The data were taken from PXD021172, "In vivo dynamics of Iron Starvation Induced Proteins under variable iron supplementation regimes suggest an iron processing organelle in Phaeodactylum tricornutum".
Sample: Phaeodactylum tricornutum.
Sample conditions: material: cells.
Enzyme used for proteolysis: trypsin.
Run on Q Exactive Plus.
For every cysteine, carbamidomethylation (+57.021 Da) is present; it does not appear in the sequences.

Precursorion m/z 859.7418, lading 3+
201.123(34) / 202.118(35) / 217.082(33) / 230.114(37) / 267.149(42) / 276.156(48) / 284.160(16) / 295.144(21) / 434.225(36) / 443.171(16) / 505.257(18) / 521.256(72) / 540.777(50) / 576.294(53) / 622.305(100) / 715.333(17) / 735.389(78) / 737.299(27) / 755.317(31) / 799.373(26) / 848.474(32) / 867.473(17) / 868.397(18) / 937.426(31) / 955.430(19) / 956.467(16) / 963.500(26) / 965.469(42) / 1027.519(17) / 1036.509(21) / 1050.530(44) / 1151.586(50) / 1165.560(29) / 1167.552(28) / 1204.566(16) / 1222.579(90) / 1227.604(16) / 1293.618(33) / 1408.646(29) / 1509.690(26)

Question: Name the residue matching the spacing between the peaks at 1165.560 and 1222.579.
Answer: Difference 57.019, in line with glycine (G) (residue mass 57.021).

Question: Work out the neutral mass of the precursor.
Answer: The m/z less the proton mass (1.00728), all multiplied by 3, is 2576.204 Da.

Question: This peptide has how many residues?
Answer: Peptide length = 24 residues.

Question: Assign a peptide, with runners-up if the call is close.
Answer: FFNCSVLSITDAGDSDILTSGTKE (confidence 99%)

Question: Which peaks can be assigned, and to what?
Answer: 276.156 y2 | 434.225 y4 | 521.256 y5 | 622.305 y6 | 735.389 y7 | 848.474 y8 | 963.500 y9 | 1050.530 y10 | 1165.560 y11 | 1222.579 y12 | 1293.618 y13 | 1408.646 y14 | 1509.690 y15 | 295.144 b2 | 755.317 b6 | 868.397 b7 | 955.430 b8 | 1204.566 y12-H2O | 937.426 b8-H2O | 267.149 a2 | 201.123 int LS | 217.082 int TD

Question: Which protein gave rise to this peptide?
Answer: Ribosomal protein eL8/eL30/eS12/Gadd45 domain-containing protein (PTTT1_LOCUS45542, A0A8J9X7X1), residues 81 to 104.

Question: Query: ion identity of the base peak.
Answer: That peak, m/z 622.305, is y6: the last 6 residues (TSGTKE), charge 1+.

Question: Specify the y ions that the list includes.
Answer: y2, y4, y5, y6, y7, y8, y9, y10, y11, y12, y13, y14 and y15.

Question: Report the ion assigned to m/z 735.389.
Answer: It is y7 at m/z 735.389: the last 7 residues (LTSGTKE), charge 1+.